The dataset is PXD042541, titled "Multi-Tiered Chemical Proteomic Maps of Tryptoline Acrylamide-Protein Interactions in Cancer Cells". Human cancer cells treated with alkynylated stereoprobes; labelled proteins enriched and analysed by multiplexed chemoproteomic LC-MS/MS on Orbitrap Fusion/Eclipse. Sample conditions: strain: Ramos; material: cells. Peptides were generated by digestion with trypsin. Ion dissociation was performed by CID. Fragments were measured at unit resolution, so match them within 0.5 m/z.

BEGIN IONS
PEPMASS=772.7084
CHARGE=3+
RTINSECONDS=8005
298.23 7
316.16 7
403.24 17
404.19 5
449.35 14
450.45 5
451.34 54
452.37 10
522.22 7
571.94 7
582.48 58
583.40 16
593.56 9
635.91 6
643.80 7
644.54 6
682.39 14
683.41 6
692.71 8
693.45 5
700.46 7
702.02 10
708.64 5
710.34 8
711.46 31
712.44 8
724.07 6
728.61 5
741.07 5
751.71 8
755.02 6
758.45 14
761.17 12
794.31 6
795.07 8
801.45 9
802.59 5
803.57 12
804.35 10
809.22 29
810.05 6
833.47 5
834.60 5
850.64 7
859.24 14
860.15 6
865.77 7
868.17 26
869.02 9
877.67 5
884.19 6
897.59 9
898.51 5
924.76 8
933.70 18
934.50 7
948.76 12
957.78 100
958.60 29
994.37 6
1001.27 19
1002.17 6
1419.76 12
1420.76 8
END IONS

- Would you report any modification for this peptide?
  Yes, modified as follows: acetylation on the N-terminus, carbamidomethylation on C11 and a TMTpro tag on K17.

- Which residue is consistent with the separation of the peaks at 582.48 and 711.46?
  The gap amounts to 128.98; the matching residue is glutamate (E) at residue mass 129.04.

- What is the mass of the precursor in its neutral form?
  In daltons, 2315.103, from (m/z − 1.00728) × 3.

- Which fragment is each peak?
  y1 at 451.34, y2 at 582.48, y3 at 711.46, y4 at 897.59, y4^2 at 449.35, y7^2 at 593.56, y8^2 at 643.80, y10^2 at 758.45, y11^2 at 809.22, y12^2 at 865.77, y14^2 at 957.78, y15^2 at 1001.27, b2 at 316.16, b3 at 403.24, b6 at 700.46, b7 at 801.45, b13 at 1419.76, b13^2 at 710.34, b14^2 at 803.57, b15^2 at 868.17, b16^2 at 933.70, y3-18 at 693.45, y14-18^2 at 948.76, b2-18 at 298.23, b6-18 at 682.39, b15-18^2 at 859.24, b3 M+1 at 404.19, y1 M+1 at 452.37, y2 M+1 at 583.40, b6-18 M+1 at 683.41, y3 M+1 at 712.44, b7 M+1 at 802.59, y4 M+1 at 898.51, b13 M+1 at 1420.76

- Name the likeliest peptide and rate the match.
  (+42.01)-SWSPSLTTQTC(+57.02)GAWEMK(+304.21)
Estimated confidence: very high, 99%

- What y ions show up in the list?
  y1, y2, y3, y4, y7, y8, y10, y11, y12, y14 and y15.

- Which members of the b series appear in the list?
  b2, b3, b6, b7, b13, b14, b15 and b16.

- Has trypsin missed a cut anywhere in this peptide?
  None.

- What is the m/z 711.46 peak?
  It is y3 at m/z 711.46: the last 3 residues (EMK), charge 1+.